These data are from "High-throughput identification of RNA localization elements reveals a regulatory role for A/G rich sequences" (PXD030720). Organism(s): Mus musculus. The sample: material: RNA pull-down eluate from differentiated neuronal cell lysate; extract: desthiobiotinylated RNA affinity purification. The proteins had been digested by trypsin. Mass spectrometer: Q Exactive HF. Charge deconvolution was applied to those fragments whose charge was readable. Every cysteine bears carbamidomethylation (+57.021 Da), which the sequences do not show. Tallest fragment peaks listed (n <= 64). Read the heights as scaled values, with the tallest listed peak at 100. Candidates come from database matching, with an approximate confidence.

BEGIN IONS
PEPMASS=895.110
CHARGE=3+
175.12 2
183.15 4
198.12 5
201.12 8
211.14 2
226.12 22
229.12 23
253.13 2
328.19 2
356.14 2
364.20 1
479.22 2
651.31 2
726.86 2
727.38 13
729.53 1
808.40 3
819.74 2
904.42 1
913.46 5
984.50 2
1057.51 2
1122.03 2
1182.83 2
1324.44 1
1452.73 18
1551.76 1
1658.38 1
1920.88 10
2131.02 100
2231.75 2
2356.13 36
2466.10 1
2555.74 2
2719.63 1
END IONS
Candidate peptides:
- VEVPQPLSW(+31.99)YPEELAWHTNLSR (40%)
- other (60%)
Neutral mass: 2682.308 Da
Peaks accounted for: 175.12 [y1+], 183.15 [int(PL-CO)], 198.12 [int(PQ-CO)], 201.12 [a2+], 211.14 [int(PL)], 226.12 [int(PQ)], 229.12 [b2+], 328.19 [b3+], 356.14 [int(PEE)], 364.20 [y6++], 726.86 [y12++], 727.38 [y6+], 808.40 [y13++], 913.46 [y7+], 984.50 [y8+], 1057.51 [y17-NH3++], 1452.73 [y12+], 1920.88 [y15+], 2131.02 [y17+], 2356.13 [y19+]